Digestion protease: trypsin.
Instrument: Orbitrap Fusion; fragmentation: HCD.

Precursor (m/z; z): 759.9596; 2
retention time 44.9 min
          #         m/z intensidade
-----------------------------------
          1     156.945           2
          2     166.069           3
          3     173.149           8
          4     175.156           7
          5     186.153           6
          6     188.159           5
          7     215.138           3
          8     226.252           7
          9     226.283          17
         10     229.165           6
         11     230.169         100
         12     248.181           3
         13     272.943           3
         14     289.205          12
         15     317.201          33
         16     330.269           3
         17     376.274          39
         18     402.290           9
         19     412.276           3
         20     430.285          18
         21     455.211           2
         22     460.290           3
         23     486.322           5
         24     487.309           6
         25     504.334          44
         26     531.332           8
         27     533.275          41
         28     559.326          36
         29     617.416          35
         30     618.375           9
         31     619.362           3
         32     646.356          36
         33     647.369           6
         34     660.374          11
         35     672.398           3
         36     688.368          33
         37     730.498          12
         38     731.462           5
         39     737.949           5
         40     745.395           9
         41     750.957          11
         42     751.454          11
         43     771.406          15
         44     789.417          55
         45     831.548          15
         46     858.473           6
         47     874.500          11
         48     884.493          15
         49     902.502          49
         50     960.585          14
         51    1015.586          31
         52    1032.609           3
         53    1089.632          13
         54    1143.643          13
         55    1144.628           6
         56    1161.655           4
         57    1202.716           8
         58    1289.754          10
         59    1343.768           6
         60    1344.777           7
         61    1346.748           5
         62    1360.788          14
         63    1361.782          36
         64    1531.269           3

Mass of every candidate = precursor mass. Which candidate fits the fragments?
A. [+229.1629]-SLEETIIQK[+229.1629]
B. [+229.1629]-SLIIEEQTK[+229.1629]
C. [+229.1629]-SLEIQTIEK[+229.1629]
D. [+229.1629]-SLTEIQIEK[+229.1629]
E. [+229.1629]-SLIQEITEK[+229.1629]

Candidate A: [+229.1629]-SLEETIIQK[+229.1629].

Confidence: high, 99%
Peak assignments: 376.274 = y1, 504.334 = y2, 617.416 = y3, 730.498 = y4, 831.548 = y5, 960.585 = y6, 1089.632 = y7, 1202.716 = y8, 317.201 = b1, 430.285 = b2, 559.326 = b3, 688.368 = b4, 789.417 = b5, 902.502 = b6, 1015.586 = b7, 1143.643 = b8, 486.322 = y2-H2O, 487.309 = y2-NH3, 412.276 = b2-H2O, 771.406 = b5-H2O, 884.493 = b6-H2O, 289.205 = a1, 402.290 = a2, 531.332 = a3, 660.374 = a4, 874.500 = a6, 750.957 = parent-H2O 2+, 215.138 = TI internal, 230.169 = whole tag, 751.454 = parent-H2O 2+ isotope